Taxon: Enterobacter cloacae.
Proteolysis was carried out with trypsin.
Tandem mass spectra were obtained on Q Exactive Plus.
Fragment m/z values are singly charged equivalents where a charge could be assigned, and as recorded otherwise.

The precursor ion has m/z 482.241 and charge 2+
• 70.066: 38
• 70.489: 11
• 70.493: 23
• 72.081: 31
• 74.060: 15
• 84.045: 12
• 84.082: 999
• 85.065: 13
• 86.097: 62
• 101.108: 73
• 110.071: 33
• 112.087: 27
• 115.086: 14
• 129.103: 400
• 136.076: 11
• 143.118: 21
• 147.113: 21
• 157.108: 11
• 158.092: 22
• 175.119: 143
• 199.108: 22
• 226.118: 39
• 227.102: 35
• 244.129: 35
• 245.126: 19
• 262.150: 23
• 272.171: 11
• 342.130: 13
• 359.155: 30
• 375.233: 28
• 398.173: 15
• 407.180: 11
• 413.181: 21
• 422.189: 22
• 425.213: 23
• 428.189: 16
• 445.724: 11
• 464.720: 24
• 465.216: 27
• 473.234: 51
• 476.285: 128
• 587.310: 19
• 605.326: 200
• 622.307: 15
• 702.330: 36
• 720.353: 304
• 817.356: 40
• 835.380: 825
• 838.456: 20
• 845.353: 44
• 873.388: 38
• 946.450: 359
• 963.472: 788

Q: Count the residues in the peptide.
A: 8 residues in total.

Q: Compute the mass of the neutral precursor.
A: With 1.00728 as the proton mass, (m/z − 1.00728) × 2 = 962.467 Da.

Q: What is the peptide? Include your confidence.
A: KDDETLSR
Reliability: confident, 99%

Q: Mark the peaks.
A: y1+ (175.119), y2+ (262.150), y3+ (375.233), y4+ (476.285), y5+ (605.326), y6+ (720.353), y7+ (835.380), b2+ (244.129), b3+ (359.155), b6+ (702.330), y1-H2O+ (157.108), y1-NH3+ (158.092), y2-NH3+ (245.126), y5-H2O+ (587.310), b2-H2O+ (226.118), b2-NH3+ (227.102), b3-NH3+ (342.130), a1+ (101.108), precursor-H2O++ (473.234), precursor+ (963.472), T immonium (74.060), E-H2O immonium (84.045), K-NH3 immonium (84.082), L/I immonium (86.097), R-NH3 immonium (112.087)